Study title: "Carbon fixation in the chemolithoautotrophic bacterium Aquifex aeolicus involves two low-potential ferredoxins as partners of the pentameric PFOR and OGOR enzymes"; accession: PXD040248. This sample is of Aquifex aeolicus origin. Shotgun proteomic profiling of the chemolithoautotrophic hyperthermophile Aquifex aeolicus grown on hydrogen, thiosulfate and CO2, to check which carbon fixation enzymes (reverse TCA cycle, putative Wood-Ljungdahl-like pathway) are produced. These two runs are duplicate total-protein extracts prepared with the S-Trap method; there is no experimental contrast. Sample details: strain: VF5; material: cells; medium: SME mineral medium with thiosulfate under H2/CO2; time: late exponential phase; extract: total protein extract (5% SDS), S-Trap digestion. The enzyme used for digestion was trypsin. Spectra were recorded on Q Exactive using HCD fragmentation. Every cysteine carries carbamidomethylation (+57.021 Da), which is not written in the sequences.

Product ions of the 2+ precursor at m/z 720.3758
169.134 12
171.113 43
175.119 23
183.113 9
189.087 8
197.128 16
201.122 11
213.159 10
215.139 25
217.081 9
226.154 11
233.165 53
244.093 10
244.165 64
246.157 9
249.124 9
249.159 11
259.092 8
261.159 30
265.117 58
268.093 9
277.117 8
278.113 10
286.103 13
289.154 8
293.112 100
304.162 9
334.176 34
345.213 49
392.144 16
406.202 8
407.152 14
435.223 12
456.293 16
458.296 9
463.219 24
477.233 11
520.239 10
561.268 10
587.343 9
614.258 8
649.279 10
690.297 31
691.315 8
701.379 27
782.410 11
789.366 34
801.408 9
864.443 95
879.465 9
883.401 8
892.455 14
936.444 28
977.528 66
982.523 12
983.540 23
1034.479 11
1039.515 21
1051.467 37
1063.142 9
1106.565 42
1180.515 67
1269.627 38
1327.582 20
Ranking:
1. AVYEIYNEITPK	almost certain, 99%
Chemical formula: C67H102N14O21; Monoisotopic mass: 1438.7344 Da; Error: +1.8 ppm; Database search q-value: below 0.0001; Source protein: DUF505 domain-containing protein (aq_752, O66955); Location: 141-152; Residues the ladder does not order: A1-V2, P11-K12
Fragment matches: b2 (171.11), y2-H2O (226.15), y2 (244.17), b3 (334.18), y3 (345.21), internal YNE (407.15), a4 (435.22), y4 (458.30), b4 (463.22), internal EIYN (520.24), y5 (587.34), y6 (701.38), y7 (864.44), y8 (977.53), y9 (1106.57), y10 (1269.63)